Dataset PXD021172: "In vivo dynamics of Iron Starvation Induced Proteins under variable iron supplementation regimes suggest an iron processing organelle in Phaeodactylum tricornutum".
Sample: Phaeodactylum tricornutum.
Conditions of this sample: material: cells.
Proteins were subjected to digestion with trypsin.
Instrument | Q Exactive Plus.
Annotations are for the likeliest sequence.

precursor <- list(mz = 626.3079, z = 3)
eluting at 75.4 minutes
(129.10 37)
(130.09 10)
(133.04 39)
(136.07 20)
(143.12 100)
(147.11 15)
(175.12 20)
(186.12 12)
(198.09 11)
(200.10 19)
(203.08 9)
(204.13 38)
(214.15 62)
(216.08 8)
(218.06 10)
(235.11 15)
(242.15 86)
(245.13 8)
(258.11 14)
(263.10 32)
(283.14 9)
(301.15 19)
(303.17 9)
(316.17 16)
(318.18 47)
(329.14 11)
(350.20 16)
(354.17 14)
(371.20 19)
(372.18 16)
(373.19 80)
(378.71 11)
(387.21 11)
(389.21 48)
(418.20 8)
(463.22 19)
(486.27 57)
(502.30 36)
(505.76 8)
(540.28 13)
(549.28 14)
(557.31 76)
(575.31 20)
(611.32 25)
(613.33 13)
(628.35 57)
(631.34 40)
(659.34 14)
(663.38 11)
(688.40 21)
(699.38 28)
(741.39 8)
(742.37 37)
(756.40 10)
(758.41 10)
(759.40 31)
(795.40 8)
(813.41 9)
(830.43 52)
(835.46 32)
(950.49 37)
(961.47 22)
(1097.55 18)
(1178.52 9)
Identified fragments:
129.10  y1-H2O
130.09  y1-NH3
133.04  immonium C(cam)
143.12  a1
147.11  y1
186.12  y2-H2O
200.10  int. AQ
203.08  int. AM
204.13  y2
214.15  a2
218.06  int. GC(cam)
242.15  b2
245.13  int. ML
258.11  int. QE
301.15  y3-NH3
316.17  int. AML
318.18  y3
329.14  int. AQE
371.20  y7-H2O++
372.18  y4-NH3
373.19  b3
387.21  int. AMLA
389.21  y4
486.27  b4
502.30  y5
557.31  b5
613.33  y6-H2O
628.35  b6
631.34  y6
699.38  b7
741.39  y7-H2O
742.37  y7-NH3
756.40  b8
759.40  y7
813.41  y8-NH3
830.43  y8
961.47  y9
1178.52  y11
Potential peptides:
* (cam)-LAMLAAAGC(cam)MAQELANGK (confidence 75%)